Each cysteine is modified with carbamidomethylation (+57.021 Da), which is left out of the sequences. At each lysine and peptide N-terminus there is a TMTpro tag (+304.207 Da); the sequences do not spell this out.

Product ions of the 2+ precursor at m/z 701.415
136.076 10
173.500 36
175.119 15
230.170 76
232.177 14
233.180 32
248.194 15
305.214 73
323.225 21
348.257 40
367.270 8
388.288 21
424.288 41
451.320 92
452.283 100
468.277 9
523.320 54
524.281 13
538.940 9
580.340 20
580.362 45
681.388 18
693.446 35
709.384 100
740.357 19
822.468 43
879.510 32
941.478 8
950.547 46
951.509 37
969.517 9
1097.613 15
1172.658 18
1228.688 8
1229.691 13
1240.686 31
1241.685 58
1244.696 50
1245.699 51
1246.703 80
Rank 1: FAEGLEK, probability 65% or FAGELEK, probability 30%
These differ by one swap of neighbours.
Neutral mass: 1400.815 Da
Ion assignments (top candidate): whole tag 305.214, a1 424.288, y1 451.320, b1 452.283, b2 523.320, y2 580.362, a4 681.388, y3 693.446, b4 709.384, b5 822.468, y5 879.510, y6 950.547, b6 951.509

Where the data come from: The sample was taken from Rattus norvegicus. Sample conditions: material: whole brain. Proteolytic enzyme: trypsin. Tandem mass spectra were obtained on Orbitrap Fusion by means of HCD fragmentation.